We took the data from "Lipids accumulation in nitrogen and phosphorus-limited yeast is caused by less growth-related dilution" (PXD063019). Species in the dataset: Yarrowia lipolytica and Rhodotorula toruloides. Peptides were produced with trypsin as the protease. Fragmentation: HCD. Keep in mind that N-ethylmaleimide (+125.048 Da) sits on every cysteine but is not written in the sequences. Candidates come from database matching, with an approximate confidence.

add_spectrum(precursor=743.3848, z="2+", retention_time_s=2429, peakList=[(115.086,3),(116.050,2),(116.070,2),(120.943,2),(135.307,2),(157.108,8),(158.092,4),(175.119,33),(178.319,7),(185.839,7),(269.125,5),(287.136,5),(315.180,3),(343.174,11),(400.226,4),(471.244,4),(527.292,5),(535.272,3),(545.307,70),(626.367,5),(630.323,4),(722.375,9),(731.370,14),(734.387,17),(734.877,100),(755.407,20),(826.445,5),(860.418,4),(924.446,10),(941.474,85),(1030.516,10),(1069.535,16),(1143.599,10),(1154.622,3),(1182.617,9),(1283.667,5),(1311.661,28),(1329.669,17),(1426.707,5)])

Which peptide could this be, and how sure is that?
RGEIGLEADQIER
Match confidence: 0.99

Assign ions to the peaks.
734.877 → precursor-NH3^2
941.474 → b9
545.307 → y4
175.119 → y1
1311.661 → b12
755.407 → b7
734.387 → precursor-H2O^2
1329.669 → y12
1069.535 → b10
731.370 → y6
343.174 → b3
924.446 → b9-NH3
1030.516 → y9
1143.599 → y10
1182.617 → b11
157.108 → y1-H2O
626.367 → b6
826.445 → b8
1283.667 → a12
527.292 → y4-H2O
287.136 → y2-NH3
860.418 → y7
471.244 → b9^2
158.092 → y1-NH3
400.226 → y3-NH3
1154.622 → a11
535.272 → b10^2
315.180 → a3

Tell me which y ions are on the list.
y1, y4, y6, y7, y9, y10 and y12.

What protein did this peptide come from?
BY PROTMAP: gi|342319625|gb|EGU11572.1| Importin [Rhodotorula glutinis ATCC 204091] (FGENESH: predicted gene_6.146, A0A0K3CEL4, Rhodotorula toruloides), residues 398 to 410; number of other genes with the same peptide: 3.

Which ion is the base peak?
m/z 734.877 is due to precursor-NH3^2, that is, the whole peptide after loss of ammonia.